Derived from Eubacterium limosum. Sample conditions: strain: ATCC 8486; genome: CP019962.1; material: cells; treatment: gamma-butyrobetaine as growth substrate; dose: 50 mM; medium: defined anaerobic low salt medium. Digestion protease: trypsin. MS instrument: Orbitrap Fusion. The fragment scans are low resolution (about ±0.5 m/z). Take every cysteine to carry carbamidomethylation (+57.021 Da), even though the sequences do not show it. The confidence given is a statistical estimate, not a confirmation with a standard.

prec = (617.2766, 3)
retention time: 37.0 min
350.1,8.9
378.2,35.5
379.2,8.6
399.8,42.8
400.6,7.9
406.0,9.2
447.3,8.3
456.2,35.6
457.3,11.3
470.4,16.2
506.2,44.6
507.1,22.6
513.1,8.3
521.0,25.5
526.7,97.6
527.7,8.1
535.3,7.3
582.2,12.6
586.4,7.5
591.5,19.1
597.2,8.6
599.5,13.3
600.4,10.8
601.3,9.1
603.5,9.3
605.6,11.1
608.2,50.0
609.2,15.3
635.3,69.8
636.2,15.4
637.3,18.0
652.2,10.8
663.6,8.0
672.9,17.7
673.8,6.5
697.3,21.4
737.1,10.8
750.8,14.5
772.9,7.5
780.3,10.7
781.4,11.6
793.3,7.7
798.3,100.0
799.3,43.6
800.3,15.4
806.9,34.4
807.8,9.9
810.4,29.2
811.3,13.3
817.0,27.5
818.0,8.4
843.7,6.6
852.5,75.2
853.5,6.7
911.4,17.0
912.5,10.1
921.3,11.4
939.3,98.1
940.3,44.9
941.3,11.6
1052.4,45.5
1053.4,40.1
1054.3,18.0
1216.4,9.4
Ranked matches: {"YWDTMLELYEQCAK": 0.99}
Formula: C83H120N18O26S2
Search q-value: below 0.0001
Observed mass: 1848.808 Da
Residues whose order the peaks leave open: Y1-W2, D3-M5
Labelled peaks: 378.2 [y3+]; 506.2 [y4+]; 635.3 [y5+]; 798.3 [y6+]; 399.8 [y6++]; 911.4 [y7+]; 456.2 [y7++]; 521.0 [y8++]; 750.8 [y12++]; 350.1 [b2+]; 697.3 [b5+]; 810.4 [b6+]; 939.3 [b7+]; 470.4 [b7++]; 1052.4 [b8+]; 526.7 [b8++]; 608.2 [b9++]; 672.9 [b10++]; 737.1 [b11++]; 817.0 [b12++]; 852.5 [b13++]; 781.4 [y6-NH3+]; 793.3 [b6-NH3+]; 921.3 [b7-H2O+]; 447.3 [b3-H2O+ or y7-H2O++]; 379.2 [y3+ iso1]; 636.2 [y5+ iso1]; 799.3 [y6+ iso1]; 811.3 [b6+ iso1]; 912.5 [y7+ iso1]; 940.3 [b7+ iso1]